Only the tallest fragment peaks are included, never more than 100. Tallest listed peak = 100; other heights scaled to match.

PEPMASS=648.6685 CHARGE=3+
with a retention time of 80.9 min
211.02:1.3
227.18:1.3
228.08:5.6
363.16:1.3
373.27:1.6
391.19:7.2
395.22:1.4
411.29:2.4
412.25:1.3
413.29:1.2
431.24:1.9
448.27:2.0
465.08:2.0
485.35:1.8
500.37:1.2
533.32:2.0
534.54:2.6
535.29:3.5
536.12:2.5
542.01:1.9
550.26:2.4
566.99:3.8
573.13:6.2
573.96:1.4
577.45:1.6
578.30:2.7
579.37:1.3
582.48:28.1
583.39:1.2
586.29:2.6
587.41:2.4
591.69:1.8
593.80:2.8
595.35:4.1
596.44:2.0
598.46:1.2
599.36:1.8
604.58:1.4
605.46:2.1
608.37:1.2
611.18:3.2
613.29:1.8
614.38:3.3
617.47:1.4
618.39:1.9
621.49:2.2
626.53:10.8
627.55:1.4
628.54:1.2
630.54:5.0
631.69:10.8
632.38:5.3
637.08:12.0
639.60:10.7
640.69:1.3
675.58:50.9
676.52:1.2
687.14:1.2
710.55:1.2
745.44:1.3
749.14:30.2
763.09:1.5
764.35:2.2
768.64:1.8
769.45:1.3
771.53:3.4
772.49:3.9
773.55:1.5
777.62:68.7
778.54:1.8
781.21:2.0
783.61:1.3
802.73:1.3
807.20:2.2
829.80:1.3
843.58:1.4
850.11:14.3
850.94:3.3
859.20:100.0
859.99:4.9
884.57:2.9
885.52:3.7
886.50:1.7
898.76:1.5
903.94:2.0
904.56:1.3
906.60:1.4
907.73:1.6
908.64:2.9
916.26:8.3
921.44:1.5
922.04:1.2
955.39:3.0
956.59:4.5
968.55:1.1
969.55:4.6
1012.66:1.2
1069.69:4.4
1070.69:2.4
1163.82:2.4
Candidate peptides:
1. LNYGFSVPNSAVKGDTFK (99%)
Modified residues: none
Precursor mass error: +2.5 ppm
Intensity explained: 62%
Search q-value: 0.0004
Neutral mass: 1942.984 Da
Order not fixed by the main ion series: P8-K18
Labelled peaks: 228.08 -> b2, 391.19 -> b3, 550.26 -> y5-NH3, 578.30 -> b5-NH3, 579.37 -> b5-NH3 isotope, 582.48 -> y11++, 595.35 -> b5, 596.44 -> b5 isotope, 631.69 -> y12++, 675.58 -> y13++, 749.14 -> y14++, 764.35 -> b7-NH3, 777.62 -> y15++, 850.11 -> y16-H2O++, 859.20 -> y16++, 916.26 -> y17++

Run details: Material from Staphylococcus aureus subsp. aureus str. Newman was analysed. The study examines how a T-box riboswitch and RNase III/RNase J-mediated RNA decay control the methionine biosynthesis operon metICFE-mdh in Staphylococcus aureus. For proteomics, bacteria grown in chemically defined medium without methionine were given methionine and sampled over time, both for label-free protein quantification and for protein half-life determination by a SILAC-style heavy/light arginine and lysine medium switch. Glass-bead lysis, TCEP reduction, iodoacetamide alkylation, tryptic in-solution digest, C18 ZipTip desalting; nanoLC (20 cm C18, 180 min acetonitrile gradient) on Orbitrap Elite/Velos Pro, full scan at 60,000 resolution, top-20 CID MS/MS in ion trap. The enzyme used for digestion was trypsin. Acquired with CID fragmentation. MS2 resolution: low (0.5 m/z tolerance).